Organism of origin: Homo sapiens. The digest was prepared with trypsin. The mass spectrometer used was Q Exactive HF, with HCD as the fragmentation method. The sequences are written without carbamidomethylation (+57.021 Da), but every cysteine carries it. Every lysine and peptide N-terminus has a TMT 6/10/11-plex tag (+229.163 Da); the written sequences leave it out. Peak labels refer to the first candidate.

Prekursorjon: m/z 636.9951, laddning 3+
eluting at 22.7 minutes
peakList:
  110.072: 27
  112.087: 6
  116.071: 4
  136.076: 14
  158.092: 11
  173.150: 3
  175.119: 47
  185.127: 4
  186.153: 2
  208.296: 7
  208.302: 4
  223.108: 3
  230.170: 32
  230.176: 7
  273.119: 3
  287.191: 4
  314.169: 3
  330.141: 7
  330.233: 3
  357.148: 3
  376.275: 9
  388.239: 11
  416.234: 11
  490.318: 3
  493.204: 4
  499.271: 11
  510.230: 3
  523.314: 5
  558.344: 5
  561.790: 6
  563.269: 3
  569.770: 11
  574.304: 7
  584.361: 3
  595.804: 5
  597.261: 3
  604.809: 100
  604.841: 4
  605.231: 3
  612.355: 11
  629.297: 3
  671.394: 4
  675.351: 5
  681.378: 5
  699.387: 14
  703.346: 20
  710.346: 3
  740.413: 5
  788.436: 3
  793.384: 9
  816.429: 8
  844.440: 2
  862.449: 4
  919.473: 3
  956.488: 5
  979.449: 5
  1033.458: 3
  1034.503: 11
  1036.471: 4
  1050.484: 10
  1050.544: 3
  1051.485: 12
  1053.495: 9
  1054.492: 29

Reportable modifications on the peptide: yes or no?
No reportable modification.

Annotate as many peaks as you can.
  110.072 imm. H
  136.076 imm. Y
  230.170 intact tag
  376.275 y1+
  490.318 y2+
  574.304 b3+
  675.351 a4+
  703.346 b4+
  740.413 y4+
  788.436 a5+
  816.429 b5+
  956.488 y6+

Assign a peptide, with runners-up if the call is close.
TNEEIHSESYNK, 99%

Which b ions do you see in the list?
b3, b4 and b5.

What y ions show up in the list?
y1, y2, y4 and y6.

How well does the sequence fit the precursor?
Error in ppm: +0.2 (calculated m/z 636.9950).

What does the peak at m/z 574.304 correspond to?
Ion: b3+. m/z: 574.304. Corresponds to the first 3 residues (TNE), charge 1+.